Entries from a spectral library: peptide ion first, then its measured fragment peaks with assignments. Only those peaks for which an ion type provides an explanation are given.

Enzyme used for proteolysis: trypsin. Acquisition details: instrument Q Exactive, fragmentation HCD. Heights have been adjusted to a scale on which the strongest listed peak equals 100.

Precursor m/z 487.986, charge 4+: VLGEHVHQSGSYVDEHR
    136.076 Th / 100 = Y immonium
    158.092 Th / 13 = y1-NH3
    175.119 Th / 66 = y1
    185.165 Th / 78 = a2
    212.106 Th / 17 = y3-H2O^2
    213.159 Th / 21 = b2
    270.179 Th / 10 = b3
    306.119 Th / 13 = internal GEH-H2O
    312.177 Th / 67 = y2
    324.130 Th / 27 = internal GEH
    328.162 Th / 14 = y5^2
    423.204 Th / 15 = y3-H2O
    441.220 Th / 41 = y3
    536.282 Th / 11 = b5
    556.247 Th / 96 = y4
    655.316 Th / 50 = y5
    819.372 Th / 11 = b15^2
    905.409 Th / 11 = y7
    962.430 Th / 20 = y8
    1049.462 Th / 16 = y9
Posterior probability: 99%

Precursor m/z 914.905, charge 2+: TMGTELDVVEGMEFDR
    120.081 Th / 47 = F immonium
    141.066 Th / 12 = internal GT-H2O
    159.077 Th / 13 = internal GT
    175.119 Th / 67 = y1
    205.101 Th / 63 = a2
    233.095 Th / 55 = b2
    270.108 Th / 33 = internal GTE-H2O
    272.107 Th / 16 = b3-H2O
    286.140 Th / 12 = internal VEG
    288.118 Th / 13 = internal GTE
    290.117 Th / 21 = b3
    290.147 Th / 13 = y2
    373.154 Th / 12 = b4-H2O
    391.164 Th / 13 = b4
    437.217 Th / 19 = y3
    502.200 Th / 14 = b5-H2O
    566.258 Th / 14 = y4
    615.284 Th / 13 = b6-H2O
    754.316 Th / 50 = y6
    883.363 Th / 45 = y7
    982.426 Th / 100 = y8
    1081.503 Th / 77 = y9
    1196.527 Th / 85 = y10
    1309.606 Th / 39 = y11
    1438.643 Th / 22 = y12
    1596.724 Th / 21 = y14
Posterior probability: 99%

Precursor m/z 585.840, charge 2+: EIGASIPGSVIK
    129.102 Th / 35 = y1-H2O
    130.087 Th / 15 = y1-NH3
    147.113 Th / 20 = y1
    198.088 Th / 8 = internal GAS-H2O
    215.139 Th / 72 = a2
    216.100 Th / 10 = internal GAS
    224.103 Th / 6 = internal PGS-H2O
    225.123 Th / 17 = b2-H2O
    226.121 Th / 5 = internal GSV-H2O
    242.114 Th / 8 = internal PGS
    243.134 Th / 5 = b2
    244.131 Th / 4 = internal GSV
    260.198 Th / 13 = y2
    282.146 Th / 18 = b3-H2O
    300.156 Th / 5 = b3
    341.183 Th / 24 = internal PGSV
    353.182 Th / 10 = b4-H2O
    440.216 Th / 5 = b5-H2O
    454.268 Th / 15 = internal PGSVI
    600.372 Th / 100 = y6
    713.459 Th / 7 = y7
    800.480 Th / 11 = y8
    928.545 Th / 27 = y10
Posterior probability: 99%